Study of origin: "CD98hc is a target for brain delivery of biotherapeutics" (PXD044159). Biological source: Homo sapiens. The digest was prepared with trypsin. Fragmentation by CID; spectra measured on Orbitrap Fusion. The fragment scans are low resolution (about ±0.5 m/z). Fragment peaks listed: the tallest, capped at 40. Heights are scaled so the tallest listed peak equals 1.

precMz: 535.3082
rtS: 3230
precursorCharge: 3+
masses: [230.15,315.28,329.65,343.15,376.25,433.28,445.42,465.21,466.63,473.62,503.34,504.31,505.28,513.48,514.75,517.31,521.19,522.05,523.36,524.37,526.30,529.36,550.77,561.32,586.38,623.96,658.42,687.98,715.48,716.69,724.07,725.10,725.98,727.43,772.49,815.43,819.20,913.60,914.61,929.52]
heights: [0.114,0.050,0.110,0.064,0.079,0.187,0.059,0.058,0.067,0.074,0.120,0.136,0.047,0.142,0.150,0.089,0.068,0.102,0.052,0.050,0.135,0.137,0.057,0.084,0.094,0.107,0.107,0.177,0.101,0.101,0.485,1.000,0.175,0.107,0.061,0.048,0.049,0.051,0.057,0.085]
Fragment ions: [(376.25, "y1+"), (433.28, "y2+"), (504.31, "y3+"), (561.32, "y4+"), (658.42, "y5+"), (329.65, "y5++"), (715.48, "y6+"), (772.49, "y7+"), (445.42, "b5++"), (473.62, "b6++"), (550.77, "b8++"), (586.38, "b9++"), (815.43, "b4-NH3+"), (513.48, "b7-H2O++"), (529.36, "precursor-H2O+++"), (505.28, "y3+ M+1")]
Call: [TMT6plex]-YRPWGGPGAGK[TMT6plex] [firm, 99%]
Chemical formula: C69[13C]8H116N18[15N]2O17; Calculated monoisotopic mass: 1602.9036 Da; Precursor error: -0.5 ppm; Protein: Protein phosphatase 1 regulatory subunit 3F (PPP1R3F, Q6ZSY5); Species: Homo sapiens; Observed mass: 1602.903 Da